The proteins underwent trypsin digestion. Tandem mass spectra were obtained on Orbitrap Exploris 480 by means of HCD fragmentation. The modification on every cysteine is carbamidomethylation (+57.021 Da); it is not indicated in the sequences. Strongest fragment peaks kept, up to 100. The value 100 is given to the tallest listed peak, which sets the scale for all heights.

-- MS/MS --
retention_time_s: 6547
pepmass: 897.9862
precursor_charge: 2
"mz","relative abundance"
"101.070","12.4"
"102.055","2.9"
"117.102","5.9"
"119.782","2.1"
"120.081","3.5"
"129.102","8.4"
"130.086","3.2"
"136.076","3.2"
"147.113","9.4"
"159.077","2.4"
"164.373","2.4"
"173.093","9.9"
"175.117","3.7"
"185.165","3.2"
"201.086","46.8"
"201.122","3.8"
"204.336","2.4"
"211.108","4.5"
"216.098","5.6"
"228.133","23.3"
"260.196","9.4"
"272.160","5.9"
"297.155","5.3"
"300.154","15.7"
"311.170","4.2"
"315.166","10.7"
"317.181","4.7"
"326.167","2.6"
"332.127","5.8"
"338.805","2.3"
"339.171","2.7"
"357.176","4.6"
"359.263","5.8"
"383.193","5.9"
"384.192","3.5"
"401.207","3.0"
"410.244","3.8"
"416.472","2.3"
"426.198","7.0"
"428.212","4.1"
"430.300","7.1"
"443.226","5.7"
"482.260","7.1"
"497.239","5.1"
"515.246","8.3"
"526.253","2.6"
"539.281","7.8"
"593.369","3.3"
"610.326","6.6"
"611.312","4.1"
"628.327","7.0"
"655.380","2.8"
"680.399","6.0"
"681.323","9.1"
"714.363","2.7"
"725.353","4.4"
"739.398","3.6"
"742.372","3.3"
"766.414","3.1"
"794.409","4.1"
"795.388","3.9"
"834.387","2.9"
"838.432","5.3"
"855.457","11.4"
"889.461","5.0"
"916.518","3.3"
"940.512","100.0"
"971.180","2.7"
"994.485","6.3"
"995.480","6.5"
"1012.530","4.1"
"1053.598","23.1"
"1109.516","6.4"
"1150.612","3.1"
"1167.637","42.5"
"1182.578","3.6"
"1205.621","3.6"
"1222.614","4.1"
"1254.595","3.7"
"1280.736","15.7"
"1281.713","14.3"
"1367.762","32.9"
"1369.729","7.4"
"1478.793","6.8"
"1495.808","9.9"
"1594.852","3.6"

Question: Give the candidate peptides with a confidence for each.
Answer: AEVQSLNLPYSYAVLK (confident)

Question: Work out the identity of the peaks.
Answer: y1 at 147.113; y2 at 260.196; y3 at 359.263; y4 at 430.300; y5 at 593.369; y6 at 680.399; y8 at 940.512; y9 at 1053.598; y10 at 1167.637; y11 at 1280.736; y12 at 1367.762; y13 at 1495.808; b2 at 201.086; b3 at 300.154; b4 at 428.212; b5 at 515.246; b6 at 628.327; b7 at 742.372; b8 at 855.457; y1-H2O at 129.102; y1-NH3 at 130.086; y10-NH3 at 1150.612; y13-NH3 at 1478.793; y13-H2O²⁺ at 739.398; b5-H2O at 497.239; b6-H2O at 610.326; b6-NH3 at 611.312; b7-NH3 at 725.353; b8-NH3 at 838.432; a2 at 173.093; a3 at 272.160; precursor-NH3²⁺ at 889.461; int(SL) at 201.122; int(QS) at 216.098; int(VQ) at 228.133; int(VQS-H2O) at 297.155; int(VQS) at 315.166; int(EVQ) at 357.176; int(QSLN) at 443.226; int(PYSYAV) at 681.323; imm. Q at 101.070; imm. E at 102.055; imm. Y at 136.076

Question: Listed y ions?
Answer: y1, y2, y3, y4, y5, y6, y8, y9, y10, y11, y12 and y13.

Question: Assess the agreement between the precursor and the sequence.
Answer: The calculated m/z is 897.9855, so the error is +0.8 ppm.